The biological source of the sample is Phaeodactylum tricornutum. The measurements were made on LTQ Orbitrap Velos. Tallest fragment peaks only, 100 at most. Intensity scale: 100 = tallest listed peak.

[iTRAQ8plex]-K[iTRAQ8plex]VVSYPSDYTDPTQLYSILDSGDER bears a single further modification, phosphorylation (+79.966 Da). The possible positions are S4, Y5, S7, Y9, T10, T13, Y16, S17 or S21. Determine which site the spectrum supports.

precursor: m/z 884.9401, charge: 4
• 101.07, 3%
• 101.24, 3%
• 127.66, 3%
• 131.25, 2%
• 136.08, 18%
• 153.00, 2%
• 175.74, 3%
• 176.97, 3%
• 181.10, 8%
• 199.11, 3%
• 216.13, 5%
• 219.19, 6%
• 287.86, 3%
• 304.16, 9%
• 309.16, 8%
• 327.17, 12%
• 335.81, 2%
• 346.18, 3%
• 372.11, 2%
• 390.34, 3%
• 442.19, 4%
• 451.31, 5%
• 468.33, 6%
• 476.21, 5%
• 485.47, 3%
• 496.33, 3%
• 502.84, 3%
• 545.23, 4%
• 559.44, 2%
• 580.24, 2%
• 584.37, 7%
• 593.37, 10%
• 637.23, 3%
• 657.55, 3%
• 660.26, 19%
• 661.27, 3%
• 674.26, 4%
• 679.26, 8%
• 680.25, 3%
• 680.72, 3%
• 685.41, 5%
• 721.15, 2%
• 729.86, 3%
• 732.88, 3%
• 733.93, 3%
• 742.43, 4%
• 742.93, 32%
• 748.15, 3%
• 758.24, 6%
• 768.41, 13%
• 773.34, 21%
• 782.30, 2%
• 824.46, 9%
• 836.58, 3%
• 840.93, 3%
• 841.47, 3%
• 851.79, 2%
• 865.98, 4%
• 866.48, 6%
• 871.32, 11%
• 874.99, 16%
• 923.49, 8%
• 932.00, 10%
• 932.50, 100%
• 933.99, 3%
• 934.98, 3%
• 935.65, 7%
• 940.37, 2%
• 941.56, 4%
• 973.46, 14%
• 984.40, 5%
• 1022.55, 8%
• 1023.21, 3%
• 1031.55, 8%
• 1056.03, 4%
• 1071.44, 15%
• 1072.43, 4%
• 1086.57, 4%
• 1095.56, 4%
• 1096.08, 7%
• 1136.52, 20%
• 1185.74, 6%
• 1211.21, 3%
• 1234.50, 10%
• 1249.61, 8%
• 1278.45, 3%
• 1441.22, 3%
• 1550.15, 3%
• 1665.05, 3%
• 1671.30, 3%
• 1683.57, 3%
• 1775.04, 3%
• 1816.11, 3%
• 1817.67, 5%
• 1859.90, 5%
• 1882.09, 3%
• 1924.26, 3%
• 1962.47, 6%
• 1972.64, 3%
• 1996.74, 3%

The modification must be on S21, not on S17, to fit y6 at 758.24, y7 at 871.32 and y8 at 984.40. y6 at 758.24, y7 at 871.32 and y9 at 1071.44 will fit S21 but will not fit Y16. Looking at y7 at 871.32, y9 at 1071.44 and y10 at 1234.50, the match is with S21, not with T13. Result: site S21, [iTRAQ8plex]-K[iTRAQ8plex]VVSYPSDYTDPTQLYSILDS[Phospho]GDER.

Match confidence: confident, 99%
Fragment ions:
mz,ion
932.50,b11^2+
742.93,b8^2+
773.34,y7-H3PO4
1136.52,y10-H3PO4
660.26,y6-H3PO4
136.08,Y immonium
874.99,b10^2+
1071.44,y9
973.46,y9-H3PO4
327.17,int PTQ
871.32,y7
593.37,b5^2+
1234.50,y10
304.16,y2
824.46,b9^2+
679.26,int PSDYTD
1031.55,b13^2+
181.10,int PT-H2O
1249.61,y11-H3PO4
309.16,int PTQ-H2O
1022.55,b13-H2O^2+
923.49,b11-H2O^2+
584.37,b5-H2O^2+
935.65,b3
758.24,y6
866.48,b10-NH3^2+
468.33,b3^2+
1185.74,b5
685.41,b7^2+
984.40,y8
476.21,y4
545.23,y5-H3PO4
1072.43,y9 13C
442.19,int DPTQ
865.98,b10-H2O^2+
1086.57,b14-H2O^2+
101.07,Q immonium
733.93,b8-H2O^2+
199.11,int PT
836.58,b2
502.84,b4-H2O^2+
661.27,y6-H3PO4 13C